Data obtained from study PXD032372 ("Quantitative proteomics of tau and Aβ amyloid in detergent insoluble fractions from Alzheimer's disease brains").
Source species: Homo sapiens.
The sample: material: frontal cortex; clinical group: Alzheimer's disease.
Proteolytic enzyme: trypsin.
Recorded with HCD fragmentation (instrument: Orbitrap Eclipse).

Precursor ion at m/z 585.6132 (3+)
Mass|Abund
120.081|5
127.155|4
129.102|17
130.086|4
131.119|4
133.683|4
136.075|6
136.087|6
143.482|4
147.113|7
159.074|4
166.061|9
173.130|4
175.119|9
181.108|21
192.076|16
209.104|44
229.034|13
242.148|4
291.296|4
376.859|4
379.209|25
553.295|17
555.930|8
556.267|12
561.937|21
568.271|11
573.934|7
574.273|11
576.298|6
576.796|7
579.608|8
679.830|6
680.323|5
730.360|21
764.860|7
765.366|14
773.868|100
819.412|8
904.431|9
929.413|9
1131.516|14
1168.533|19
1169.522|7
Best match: AHSTARPFYTEDFGR
Reliability: fairly confident, 90%
PTMs: none
Molecular formula: C78H111N23O24
Theoretical neutral mass: 1753.8172 Da
Matched intensity: 53%
Order taken from the database: A5-R6, P7-D12, F13-G14
Labelled peaks: 120.081 (Imm-F) | 136.075 (Imm-Y) | 175.119 (y1) | 181.108 (a2) | 209.104 (b2) | 379.209 (y3) | 561.937 (y14^3) | 579.608 (parent-18^3) | 679.830 (y11^2) | 730.360 (y12^2) | 764.860 (y13-18^2) | 773.868 (y13^2) | 1131.516 (y9)